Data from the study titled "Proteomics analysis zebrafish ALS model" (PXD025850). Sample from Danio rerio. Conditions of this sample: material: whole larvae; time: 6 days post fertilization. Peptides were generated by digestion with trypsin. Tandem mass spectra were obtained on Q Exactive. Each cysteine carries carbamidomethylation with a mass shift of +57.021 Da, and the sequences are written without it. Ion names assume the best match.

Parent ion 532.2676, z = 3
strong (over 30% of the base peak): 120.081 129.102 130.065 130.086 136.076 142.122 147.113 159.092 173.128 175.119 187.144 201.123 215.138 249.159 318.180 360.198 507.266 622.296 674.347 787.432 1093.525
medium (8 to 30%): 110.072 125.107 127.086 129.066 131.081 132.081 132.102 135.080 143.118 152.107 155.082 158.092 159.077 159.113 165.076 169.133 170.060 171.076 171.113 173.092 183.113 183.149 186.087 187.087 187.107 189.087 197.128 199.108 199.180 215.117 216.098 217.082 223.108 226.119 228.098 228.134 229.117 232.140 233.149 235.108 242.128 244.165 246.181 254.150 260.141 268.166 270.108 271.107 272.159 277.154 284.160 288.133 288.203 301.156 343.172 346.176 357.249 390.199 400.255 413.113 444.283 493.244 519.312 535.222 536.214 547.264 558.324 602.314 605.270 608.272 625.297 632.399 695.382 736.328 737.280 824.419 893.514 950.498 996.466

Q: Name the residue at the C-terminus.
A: K (lysine).

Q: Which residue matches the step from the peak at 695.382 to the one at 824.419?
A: Delta = 129.037; match: glutamate (E) (residue mass 129.043).

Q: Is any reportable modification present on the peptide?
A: The answer is no.

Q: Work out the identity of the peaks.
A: 159.092 -> Imm-W, 187.144 -> a2+, 129.102 -> y1-H2O+, 147.113 -> y1+, 1093.525 -> y10+, 215.138 -> b2+, 130.086 -> y1-NH3+, 996.466 -> y9+, 110.072 -> Imm-H, 547.264 -> y10++, 197.128 -> b2-H2O+, 824.419 -> y7+, 558.324 -> y5+, 695.382 -> y6+, 357.249 -> y3+, 270.108 -> internal PGD, 444.283 -> y4+

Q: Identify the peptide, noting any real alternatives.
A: LTWTPGDEHNSPIK
Reliability: firm, 99%